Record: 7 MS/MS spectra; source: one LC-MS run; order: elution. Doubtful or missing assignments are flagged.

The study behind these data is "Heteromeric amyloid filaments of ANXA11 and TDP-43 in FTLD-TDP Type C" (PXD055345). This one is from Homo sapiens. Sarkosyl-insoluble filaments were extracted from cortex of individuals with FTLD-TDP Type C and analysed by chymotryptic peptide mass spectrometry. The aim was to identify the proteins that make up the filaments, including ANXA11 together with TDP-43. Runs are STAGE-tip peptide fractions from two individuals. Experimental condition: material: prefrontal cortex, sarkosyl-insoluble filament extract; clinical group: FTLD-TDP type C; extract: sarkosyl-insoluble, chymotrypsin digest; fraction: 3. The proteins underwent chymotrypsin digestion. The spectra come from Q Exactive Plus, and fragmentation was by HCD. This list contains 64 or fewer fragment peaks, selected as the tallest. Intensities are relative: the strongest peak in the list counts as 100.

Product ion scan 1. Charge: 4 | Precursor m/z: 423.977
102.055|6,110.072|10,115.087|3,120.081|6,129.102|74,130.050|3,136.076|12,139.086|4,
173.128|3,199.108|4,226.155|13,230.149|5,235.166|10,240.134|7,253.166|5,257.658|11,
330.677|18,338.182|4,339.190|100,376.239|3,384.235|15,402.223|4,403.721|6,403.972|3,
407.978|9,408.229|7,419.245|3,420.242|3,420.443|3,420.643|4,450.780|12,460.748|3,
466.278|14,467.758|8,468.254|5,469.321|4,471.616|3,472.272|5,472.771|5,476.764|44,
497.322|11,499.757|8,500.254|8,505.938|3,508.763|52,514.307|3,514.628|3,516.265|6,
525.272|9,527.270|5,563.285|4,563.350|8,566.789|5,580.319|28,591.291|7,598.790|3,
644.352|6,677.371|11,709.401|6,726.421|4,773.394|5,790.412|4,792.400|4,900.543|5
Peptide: IRNLM(ox)EKDPNKRY - secure, 99%
Modifications: oxidation on M5
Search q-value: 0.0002
Source protein: Calcium/calmodulin-dependent protein kinase type 1D (CAMK1D, Q8IU85)
Peak assignments:
102.055|6 Imm-E,110.072|10 ?,115.087|3 ?,120.081|6 ?,129.102|74 ?,130.050|3 ?,136.076|12 Imm-Y,139.086|4 ?,
173.128|3 ?,199.108|4 ?,226.155|13 ?,230.149|5 ?,235.166|10 ?,240.134|7 ?,253.166|5 b2-NH3,257.658|11 ?,
330.677|18 y5-NH3++,338.182|4 y2,339.190|100 y5++,376.239|3 ?,384.235|15 b3,402.223|4 ?,403.721|6 ?,403.972|3 ?,
407.978|9 precursor-CH4SO++++,408.229|7 precursor-CH4SO++++ M+1,419.245|3 ?,420.242|3 ?,420.443|3 ?,420.643|4 ?,450.780|12 ?,460.748|3 y7++,
466.278|14 y3,467.758|8 ?,468.254|5 ?,469.321|4 a4,471.616|3 ?,472.272|5 ?,472.771|5 ?,476.764|44 ?,
497.322|11 b4,499.757|8 b8-H2O++,500.254|8 b8-NH3++,505.938|3 ?,508.763|52 b8++,514.307|3 ?,514.628|3 ?,516.265|6 y8-H2O++,
525.272|9 y8++,527.270|5 y12+++,563.285|4 ?,563.350|8 ?,566.789|5 y9-CH4SO++,580.319|28 y4,591.291|7 ?,598.790|3 y9++,
644.352|6 b5,677.371|11 y5,709.401|6 b6-CH4SO,726.421|4 ?,773.394|5 b6,790.412|4 y12++,792.400|4 y6,900.543|5 ?

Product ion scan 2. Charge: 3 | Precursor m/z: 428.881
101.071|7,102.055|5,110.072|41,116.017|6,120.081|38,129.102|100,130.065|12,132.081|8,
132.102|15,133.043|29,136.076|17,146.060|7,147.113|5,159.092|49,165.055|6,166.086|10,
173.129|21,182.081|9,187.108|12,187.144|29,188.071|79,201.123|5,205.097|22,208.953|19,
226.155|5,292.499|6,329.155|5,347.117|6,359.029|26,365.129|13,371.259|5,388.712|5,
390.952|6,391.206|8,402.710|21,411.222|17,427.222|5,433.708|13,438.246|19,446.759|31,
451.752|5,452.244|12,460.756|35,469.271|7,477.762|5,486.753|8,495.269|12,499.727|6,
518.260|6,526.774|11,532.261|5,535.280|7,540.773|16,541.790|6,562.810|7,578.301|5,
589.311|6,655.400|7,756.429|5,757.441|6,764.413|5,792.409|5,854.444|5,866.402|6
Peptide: KDNIRHGVC(cam)W - probable, 90%
Modifications: carbamidomethylation on C9
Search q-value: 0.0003
Source protein: Histone-lysine N-methyltransferase SETD7 (SETD7, Q8WTS6)
Peak assignments:
101.071|7 ?,102.055|5 ?,110.072|41 Imm-H,116.017|6 ?,120.081|38 ?,129.102|100 ?,130.065|12 ?,132.081|8 ?,
132.102|15 ?,133.043|29 Imm-C(cam),136.076|17 ?,146.060|7 ?,147.113|5 ?,159.092|49 Imm-W,165.055|6 ?,166.086|10 ?,
173.129|21 ?,182.081|9 ?,187.108|12 ?,187.144|29 ?,188.071|79 ?,201.123|5 ?,205.097|22 y1,208.953|19 ?,
226.155|5 ?,292.499|6 ?,329.155|5 ?,347.117|6 y2-H2O,359.029|26 ?,365.129|13 y2,371.259|5 ?,388.712|5 ?,
390.952|6 ?,391.206|8 ?,402.710|21 b7-NH3++,411.222|17 b7++,427.222|5 ?,433.708|13 ?,438.246|19 ?,446.759|31 ?,
451.752|5 b8-H2O++,452.244|12 b8-NH3++,460.756|35 b8++,469.271|7 ?,477.762|5 ?,486.753|8 ?,495.269|12 ?,499.727|6 ?,
518.260|6 ?,526.774|11 ?,532.261|5 b9-NH3++,535.280|7 ?,540.773|16 b9++,541.790|6 ?,562.810|7 ?,578.301|5 ?,
589.311|6 ?,655.400|7 ?,756.429|5 ?,757.441|6 ?,764.413|5 b6,792.409|5 ?,854.444|5 ?,866.402|6 ?

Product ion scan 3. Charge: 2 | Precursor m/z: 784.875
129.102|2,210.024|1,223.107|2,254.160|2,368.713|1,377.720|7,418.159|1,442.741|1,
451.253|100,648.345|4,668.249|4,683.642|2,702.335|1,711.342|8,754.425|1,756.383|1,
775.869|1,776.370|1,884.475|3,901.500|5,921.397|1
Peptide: SYSSQDPRPATGRF - uncertain, 60%
Peak assignments:
129.102|2 ?,210.024|1 ?,223.107|2 a2,254.160|2 internal PR,368.713|1 ?,377.720|7 ?,418.159|1 internal SSQD,442.741|1 y8-NH3++,
451.253|100 y8++,648.345|4 y6,668.249|4 b6,683.642|2 ?,702.335|1 b13++,711.342|8 ?,754.425|1 ?,756.383|1 ?,
775.869|1 precursor-H2O++,776.370|1 precursor-H2O++ M+1,884.475|3 y8-NH3,901.500|5 y8,921.397|1 b8

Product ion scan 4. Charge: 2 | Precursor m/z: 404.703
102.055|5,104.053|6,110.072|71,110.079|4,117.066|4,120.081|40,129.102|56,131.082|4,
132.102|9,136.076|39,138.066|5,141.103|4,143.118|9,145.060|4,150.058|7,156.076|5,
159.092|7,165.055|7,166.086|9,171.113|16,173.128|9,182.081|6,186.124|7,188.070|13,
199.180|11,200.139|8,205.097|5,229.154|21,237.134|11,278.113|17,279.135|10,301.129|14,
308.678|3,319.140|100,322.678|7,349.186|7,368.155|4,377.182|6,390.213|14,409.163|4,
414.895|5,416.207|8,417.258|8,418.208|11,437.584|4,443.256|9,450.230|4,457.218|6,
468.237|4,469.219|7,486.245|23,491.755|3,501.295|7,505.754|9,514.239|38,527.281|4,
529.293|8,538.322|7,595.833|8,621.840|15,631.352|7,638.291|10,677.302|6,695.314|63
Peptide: IGGYVHY - secure, 99%
Modifications: none
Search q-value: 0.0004
Source protein: Transmembrane protein 101 (TMEM101, Q96IK0)
Peak assignments:
102.055|5 ?,104.053|6 ?,110.072|71 Imm-H,110.079|4 ?,117.066|4 ?,120.081|40 ?,129.102|56 ?,131.082|4 ?,
132.102|9 ?,136.076|39 Imm-Y,138.066|5 ?,141.103|4 ?,143.118|9 a2,145.060|4 ?,150.058|7 ?,156.076|5 ?,
159.092|7 ?,165.055|7 ?,166.086|9 ?,171.113|16 b2,173.128|9 ?,182.081|6 y1,186.124|7 ?,188.070|13 ?,
199.180|11 ?,200.139|8 a3,205.097|5 ?,229.154|21 ?,237.134|11 ?,278.113|17 internal GGY,279.135|10 ?,301.129|14 y2-H2O,
308.678|3 ?,319.140|100 y2,322.678|7 ?,349.186|7 ?,368.155|4 ?,377.182|6 internal GGYV,390.213|14 ?,409.163|4 ?,
414.895|5 ?,416.207|8 ?,417.258|8 ?,418.208|11 y3,437.584|4 ?,443.256|9 ?,450.230|4 ?,457.218|6 internal GYVH,
468.237|4 ?,469.219|7 ?,486.245|23 ?,491.755|3 ?,501.295|7 ?,505.754|9 ?,514.239|38 ?,527.281|4 ?,
529.293|8 ?,538.322|7 ?,595.833|8 ?,621.840|15 ?,631.352|7 ?,638.291|10 y5,677.302|6 ?,695.314|63 y6

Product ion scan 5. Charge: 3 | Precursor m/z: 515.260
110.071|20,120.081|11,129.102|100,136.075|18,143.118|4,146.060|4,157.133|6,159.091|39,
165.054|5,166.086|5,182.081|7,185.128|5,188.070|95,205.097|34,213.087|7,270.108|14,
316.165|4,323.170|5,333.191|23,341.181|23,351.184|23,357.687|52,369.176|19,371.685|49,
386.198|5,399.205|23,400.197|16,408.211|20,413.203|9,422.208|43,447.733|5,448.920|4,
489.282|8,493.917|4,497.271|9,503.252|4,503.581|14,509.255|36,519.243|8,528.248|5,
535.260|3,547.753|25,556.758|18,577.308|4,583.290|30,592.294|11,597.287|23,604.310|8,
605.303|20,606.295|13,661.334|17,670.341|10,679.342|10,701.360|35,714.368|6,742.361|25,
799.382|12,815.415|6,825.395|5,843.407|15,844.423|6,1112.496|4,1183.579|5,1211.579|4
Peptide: YGRVEHTPDGVKW - secure, 99%
Modifications: none
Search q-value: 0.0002
Source protein: Glycogen phosphorylase, brain form (PYGB, P11216)
Peak assignments:
110.071|20 Imm-H,120.081|11 ?,129.102|100 ?,136.075|18 Imm-Y,143.118|4 ?,146.060|4 ?,157.133|6 ?,159.091|39 Imm-W,
165.054|5 ?,166.086|5 ?,182.081|7 ?,185.128|5 ?,188.070|95 ?,205.097|34 y1,213.087|7 internal PD,270.108|14 internal PDG,
316.165|4 y2-NH3,323.170|5 ?,333.191|23 y2,341.181|23 ?,351.184|23 y6++,357.687|52 ?,369.176|19 internal PDGV,371.685|49 b6++,
386.198|5 ?,399.205|23 ?,400.197|16 ?,408.211|20 ?,413.203|9 b7-H2O++,422.208|43 b7++,447.733|5 ?,448.920|4 ?,
489.282|8 y4,493.917|4 ?,497.271|9 internal PDGVK,503.252|4 ?,503.581|14 ?,509.255|36 precursor-H2O+++,519.243|8 b9-H2O++,528.248|5 b9++,
535.260|3 ?,547.753|25 b10-H2O++,556.758|18 b10++,577.308|4 a5,583.290|30 ?,592.294|11 ?,597.287|23 b11-H2O++,604.310|8 y5,
605.303|20 b5,606.295|13 b11++,661.334|17 b12-H2O++,670.341|10 b12++,679.342|10 ?,701.360|35 y6,714.368|6 a6,742.361|25 b6,
799.382|12 ?,815.415|6 a7,825.395|5 b7-H2O,843.407|15 b7,844.423|6 ?,1112.496|4 ?,1183.579|5 a11,1211.579|4 b11

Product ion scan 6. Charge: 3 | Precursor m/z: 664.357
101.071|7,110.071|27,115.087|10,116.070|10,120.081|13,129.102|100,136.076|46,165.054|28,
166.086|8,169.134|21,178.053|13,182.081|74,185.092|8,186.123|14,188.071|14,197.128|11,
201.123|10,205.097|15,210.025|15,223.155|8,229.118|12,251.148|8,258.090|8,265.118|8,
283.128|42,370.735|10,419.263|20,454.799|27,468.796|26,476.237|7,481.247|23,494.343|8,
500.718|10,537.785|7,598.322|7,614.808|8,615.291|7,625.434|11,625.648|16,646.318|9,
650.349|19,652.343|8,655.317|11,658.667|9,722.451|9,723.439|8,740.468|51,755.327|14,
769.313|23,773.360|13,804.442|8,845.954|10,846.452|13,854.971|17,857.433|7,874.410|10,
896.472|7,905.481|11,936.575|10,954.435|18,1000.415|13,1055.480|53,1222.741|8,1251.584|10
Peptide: KVGKVIDPVTGKPC(cam)AGTTY - secure, 99%
Modifications: carbamidomethylation on C14
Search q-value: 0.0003
Source protein: Small ribosomal subunit protein uS17m (MRPS17, Q9Y2R5)
Peak assignments:
101.071|7 ?,110.071|27 ?,115.087|10 ?,116.070|10 ?,120.081|13 ?,129.102|100 ?,136.076|46 Imm-Y,165.054|28 ?,
166.086|8 ?,169.134|21 internal PV-CO,178.053|13 ?,182.081|74 y1,185.092|8 ?,186.123|14 internal GK,188.071|14 ?,197.128|11 internal PV,
201.123|10 internal VT,205.097|15 ?,210.025|15 ?,223.155|8 ?,229.118|12 internal ID,251.148|8 ?,258.090|8 internal PC(cam),265.118|8 y2-H2O,
283.128|42 y2,370.735|10 b7++,419.263|20 b8++,454.799|27 ?,468.796|26 b9++,476.237|7 ?,481.247|23 ?,494.343|8 b5-H2O,
500.718|10 ?,537.785|7 ?,598.322|7 ?,614.808|8 ?,615.291|7 ?,625.434|11 b6,625.648|16 ?,646.318|9 ?,
650.349|19 ?,652.343|8 ?,655.317|11 ?,658.667|9 ?,722.451|9 b7-H2O,723.439|8 b7-NH3,740.468|51 b7,755.327|14 ?,
769.313|23 y7,773.360|13 ?,804.442|8 b16++,845.954|10 b17-H2O++,846.452|13 b17-NH3++,854.971|17 b17++,857.433|7 ?,874.410|10 ?,
896.472|7 ?,905.481|11 b18++,936.575|10 b9,954.435|18 y9,1000.415|13 ?,1055.480|53 y10,1222.741|8 b12,1251.584|10 y12

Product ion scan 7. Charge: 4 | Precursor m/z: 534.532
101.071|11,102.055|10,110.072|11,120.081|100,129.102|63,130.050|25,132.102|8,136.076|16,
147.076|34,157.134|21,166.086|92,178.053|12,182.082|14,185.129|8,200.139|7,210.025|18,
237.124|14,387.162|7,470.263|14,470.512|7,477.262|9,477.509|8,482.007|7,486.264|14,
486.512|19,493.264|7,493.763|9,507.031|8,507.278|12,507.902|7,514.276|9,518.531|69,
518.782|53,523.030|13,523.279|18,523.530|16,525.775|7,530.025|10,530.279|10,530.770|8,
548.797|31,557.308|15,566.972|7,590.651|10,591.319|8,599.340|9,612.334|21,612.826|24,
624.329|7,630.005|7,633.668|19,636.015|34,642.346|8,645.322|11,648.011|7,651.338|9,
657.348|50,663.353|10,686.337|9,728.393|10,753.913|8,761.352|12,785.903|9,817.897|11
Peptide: AIGARARAEAEQM(ox)AKKAEAF - probable, 90%
Modifications: oxidation on M13
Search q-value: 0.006
Source protein: Flotillin-1 (FLOT1, O75955)
Peak assignments:
101.071|11 Imm-Q,102.055|10 Imm-E,110.072|11 ?,120.081|100 Imm-F,129.102|63 ?,130.050|25 ?,132.102|8 ?,136.076|16 ?,
147.076|34 ?,157.134|21 a2,166.086|92 y1,178.053|12 ?,182.082|14 ?,185.129|8 b2,200.139|7 ?,210.025|18 ?,
237.124|14 y2,387.162|7 ?,470.263|14 ?,470.512|7 ?,477.262|9 ?,477.509|8 ?,482.007|7 ?,486.264|14 ?,
486.512|19 ?,493.264|7 ?,493.763|9 ?,507.031|8 ?,507.278|12 ?,507.902|7 ?,514.276|9 ?,518.531|69 precursor-CH4SO++++,
518.782|53 precursor-CH4SO++++ M+1,523.030|13 ?,523.279|18 ?,523.530|16 ?,525.775|7 ?,530.025|10 precursor-H2O++++,530.279|10 precursor-NH3++++,530.770|8 ?,
548.797|31 b11++,557.308|15 ?,566.972|7 b16+++,590.651|10 b17+++,591.319|8 ?,599.340|9 ?,612.334|21 ?,612.826|24 b12++,
624.329|7 ?,630.005|7 ?,633.668|19 b18+++,636.015|34 ?,642.346|8 ?,645.322|11 ?,648.011|7 ?,651.338|9 ?,
657.348|50 b19+++,663.353|10 ?,686.337|9 b13++,728.393|10 ?,753.913|8 ?,761.352|12 ?,785.903|9 b15++,817.897|11 ?